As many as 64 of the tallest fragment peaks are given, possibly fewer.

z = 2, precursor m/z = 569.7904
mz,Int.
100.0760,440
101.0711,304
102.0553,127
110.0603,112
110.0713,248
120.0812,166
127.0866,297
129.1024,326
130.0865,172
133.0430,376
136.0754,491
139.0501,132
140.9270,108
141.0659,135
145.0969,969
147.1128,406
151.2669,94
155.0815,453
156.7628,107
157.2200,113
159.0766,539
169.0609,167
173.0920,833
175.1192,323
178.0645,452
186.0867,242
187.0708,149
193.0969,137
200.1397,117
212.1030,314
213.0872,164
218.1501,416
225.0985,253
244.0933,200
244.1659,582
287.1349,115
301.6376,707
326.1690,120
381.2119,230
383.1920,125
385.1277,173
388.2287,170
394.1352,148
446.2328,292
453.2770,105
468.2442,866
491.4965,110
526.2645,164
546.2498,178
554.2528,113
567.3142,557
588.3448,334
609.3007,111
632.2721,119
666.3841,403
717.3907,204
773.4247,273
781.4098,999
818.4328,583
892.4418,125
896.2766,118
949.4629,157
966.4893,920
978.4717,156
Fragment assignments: 101.0711 Imm-Q, 129.1024 y1-H2O, 130.0865 y1-NH3, 136.0754 Imm-Y, 141.0659 TG-H2O internal, 145.0969 a2, 147.1128 y1, 155.0815 b2-H2O, 159.0766 TG internal, 173.0920 b2, 186.0867 GQ internal, 200.1397 y2-H2O, 212.1030 b3-H2O, 218.1501 y2, 244.0933 QD internal, 287.1349 TGQ internal, 381.2119 y3, 446.2328 y8-H2O++, 468.2442 y4, 554.2528 b6-H2O, 567.3142 y5, 666.3841 y6, 781.4098 y7, 892.4418 y8-NH3, 949.4629 y9-NH3, 966.4893 y9
Top candidate: ATGQDVVSYAK
Conf.: firm
Mods: none
Chemical formula: C49H79N13O18
Calculated mass: 1137.5666 Da
Matched intensity: 56%
Cleavages seen: 8 of 10
Order not fixed by the main ion series: A1-T2, G3-Q4

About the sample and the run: Enzyme used for proteolysis: trypsin. Instrument and fragmentation method: Q Exactive HF-X, HCD.